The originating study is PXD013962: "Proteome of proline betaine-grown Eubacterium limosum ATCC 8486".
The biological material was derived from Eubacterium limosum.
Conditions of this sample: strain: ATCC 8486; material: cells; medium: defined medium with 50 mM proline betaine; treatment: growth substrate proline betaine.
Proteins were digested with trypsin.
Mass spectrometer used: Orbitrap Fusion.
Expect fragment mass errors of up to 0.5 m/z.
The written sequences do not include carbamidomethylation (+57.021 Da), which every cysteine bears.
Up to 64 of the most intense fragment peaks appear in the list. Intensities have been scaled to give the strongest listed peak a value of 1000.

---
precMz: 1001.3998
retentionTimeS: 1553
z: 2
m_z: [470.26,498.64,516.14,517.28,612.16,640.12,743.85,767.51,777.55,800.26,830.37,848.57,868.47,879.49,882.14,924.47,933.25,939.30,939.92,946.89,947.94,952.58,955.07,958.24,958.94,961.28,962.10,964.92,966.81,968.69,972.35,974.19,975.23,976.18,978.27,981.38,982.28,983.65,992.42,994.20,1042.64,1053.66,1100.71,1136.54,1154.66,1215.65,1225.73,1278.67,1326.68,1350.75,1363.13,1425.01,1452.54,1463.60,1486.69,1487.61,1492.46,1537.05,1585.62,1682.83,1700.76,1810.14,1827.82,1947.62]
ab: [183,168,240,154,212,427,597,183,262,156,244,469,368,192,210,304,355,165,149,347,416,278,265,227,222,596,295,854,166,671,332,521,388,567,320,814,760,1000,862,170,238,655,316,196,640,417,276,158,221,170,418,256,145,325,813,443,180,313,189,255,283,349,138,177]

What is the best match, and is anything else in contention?
- DEDGVCTATEDYEDVQR (prob. 0.99)

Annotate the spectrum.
[(516.14, "b5"), (743.85, "y12 2+"), (777.55, "b7"), (830.37, "b8-H2O"), (848.57, "b8"), (879.49, "y15 2+"), (924.47, "y7"), (992.42, "precursor-H2O 2+"), (1053.66, "y8"), (1136.54, "y9-H2O"), (1154.66, "y9"), (1225.73, "y10"), (1326.68, "y11"), (1486.69, "y12"), (1487.61, "y12 isotope"), (1585.62, "y13"), (1827.82, "b16")]

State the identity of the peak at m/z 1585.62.
Identity of m/z 1585.62: y13 - the last 13 residues (VCTATEDYEDVQR), charge 1+.